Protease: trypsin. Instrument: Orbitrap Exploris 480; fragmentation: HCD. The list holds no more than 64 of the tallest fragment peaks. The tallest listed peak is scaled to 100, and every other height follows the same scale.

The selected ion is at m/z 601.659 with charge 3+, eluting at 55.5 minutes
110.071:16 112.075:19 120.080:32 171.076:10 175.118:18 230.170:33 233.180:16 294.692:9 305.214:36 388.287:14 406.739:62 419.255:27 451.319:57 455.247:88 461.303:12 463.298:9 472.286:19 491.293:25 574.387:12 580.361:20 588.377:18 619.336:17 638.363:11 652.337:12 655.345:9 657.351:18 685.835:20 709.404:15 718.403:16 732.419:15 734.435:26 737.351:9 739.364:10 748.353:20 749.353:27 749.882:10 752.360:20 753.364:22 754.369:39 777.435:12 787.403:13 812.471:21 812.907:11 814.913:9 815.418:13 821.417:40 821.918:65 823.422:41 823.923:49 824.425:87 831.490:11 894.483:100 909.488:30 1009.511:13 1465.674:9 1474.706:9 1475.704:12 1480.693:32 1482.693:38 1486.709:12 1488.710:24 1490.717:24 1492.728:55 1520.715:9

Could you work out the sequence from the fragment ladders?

The precursor, m/z 601.659 with charge state 3+, has neutral mass 1801.955 Da.

y series, read from the C-terminus, starting from water plus a proton (19.018):
y1 451.319: +432.301 = K(+304.21)
y2 580.361: +129.042 = E
y3 709.404: +129.043 = E
y5 894.483: +185.079 = a gap (could be A + N, or G + Q, in either order)
y6 1009.511: +115.028 = a gap consistent with D
End of the y ladder to MH+: 793.45 = residues left unassigned

The b series is read from the N-terminus and starts from a proton (1.007):
b1 491.293: +490.286 = W with the terminal +304.21
b2 638.363: +147.070 = F
b4 909.488: +271.125 = a gap (could be D + R, in either order)

Across the two ladders, b 638.363 to the complement of y 1009.511: 156.10 = R

Sequence with mass gaps: (tmtpro)-WFR(115.028 Da)(185.079 Da)EEK(tmtpro).

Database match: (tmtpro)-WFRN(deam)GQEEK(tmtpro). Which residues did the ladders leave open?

115.028: N(deam), 115.027 by calculation
185.079: GQ, 185.080 by calculation
The whole peptide comes to 1801.961 Da, against 1801.955 measured.

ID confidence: secure, 99%
Fragment annotation:
imm F: 120.080
whole tag: 305.214
y1: 451.319
b4^2+: 455.247
a1: 463.298
b1: 491.293
y2: 580.361
b2: 638.363
y3: 709.404
b3-NH3: 777.435
y5: 894.483
b4: 909.488
y6: 1009.511